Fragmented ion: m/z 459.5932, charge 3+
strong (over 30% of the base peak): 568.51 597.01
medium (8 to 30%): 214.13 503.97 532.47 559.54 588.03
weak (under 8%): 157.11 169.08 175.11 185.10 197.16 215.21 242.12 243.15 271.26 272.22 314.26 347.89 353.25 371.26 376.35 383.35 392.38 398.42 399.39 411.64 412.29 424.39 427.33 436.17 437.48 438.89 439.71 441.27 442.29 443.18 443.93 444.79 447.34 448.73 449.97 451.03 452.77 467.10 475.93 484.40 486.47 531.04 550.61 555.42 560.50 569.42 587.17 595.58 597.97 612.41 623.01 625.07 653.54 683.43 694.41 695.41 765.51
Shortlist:
1) (cam)-ALELQAPSVVHR 0.60
2) another sequence or form 0.40
Peaks accounted for: 597.01 y5, 568.51 y10++, 559.54 y10-H2O++, 214.13 a2, 503.97 y9++, 625.07 y11++, 347.89 y6++, 242.12 b2, 447.34 y8++, 694.41 y6, 371.26 b3, 383.35 y7++, 175.11 y1, 683.43 b6, 597.97 y5 isotope, 695.41 y6 isotope

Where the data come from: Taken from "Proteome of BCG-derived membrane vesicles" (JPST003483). Sampled organism(s): Mycobacterium tuberculosis variant bovis BCG. Recorded for this sample: strain: BCG; material: membrane vesicles; extract: SDS-PAGE in-gel tryptic digest. Cleaved with trypsin. The instrument was LTQ Orbitrap Velos Pro. MS2 resolution: low (0.5 m/z tolerance).